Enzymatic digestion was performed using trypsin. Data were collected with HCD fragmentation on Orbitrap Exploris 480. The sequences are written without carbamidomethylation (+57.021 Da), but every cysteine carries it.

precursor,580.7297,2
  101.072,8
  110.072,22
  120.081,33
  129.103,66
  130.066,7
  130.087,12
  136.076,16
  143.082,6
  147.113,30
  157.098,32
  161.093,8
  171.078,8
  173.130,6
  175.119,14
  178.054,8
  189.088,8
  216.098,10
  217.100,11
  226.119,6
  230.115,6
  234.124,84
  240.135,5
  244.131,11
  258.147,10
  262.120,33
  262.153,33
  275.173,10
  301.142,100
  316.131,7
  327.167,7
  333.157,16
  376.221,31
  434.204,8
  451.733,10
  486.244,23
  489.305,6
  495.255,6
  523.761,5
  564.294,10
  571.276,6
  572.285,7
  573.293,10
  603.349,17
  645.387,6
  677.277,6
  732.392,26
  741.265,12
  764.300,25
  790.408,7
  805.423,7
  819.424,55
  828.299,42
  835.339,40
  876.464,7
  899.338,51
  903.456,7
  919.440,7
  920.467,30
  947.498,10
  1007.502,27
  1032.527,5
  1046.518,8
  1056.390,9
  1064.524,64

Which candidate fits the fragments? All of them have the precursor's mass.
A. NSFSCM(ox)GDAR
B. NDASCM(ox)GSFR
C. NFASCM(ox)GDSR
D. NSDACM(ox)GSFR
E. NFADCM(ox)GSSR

Answer: C (NFASCM(ox)GDSR). A count of matched b and y ions gives 1 for A, 1 for B, 8 for C, 1 for D and 6 for E.

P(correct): 99%
Labelled peaks: [(120.081, "immonium F"), (175.119, "y(1)"), (234.124, "a(2)"), (262.120, "b(2)"), (262.153, "y(2)"), (316.131, "b(3)-NH3"), (333.157, "b(3)"), (434.204, "y(4)"), (741.265, "y(6)"), (764.300, "y(7)-CH4SO"), (828.299, "y(7)"), (835.339, "y(8)-CH4SO"), (899.338, "y(8)")]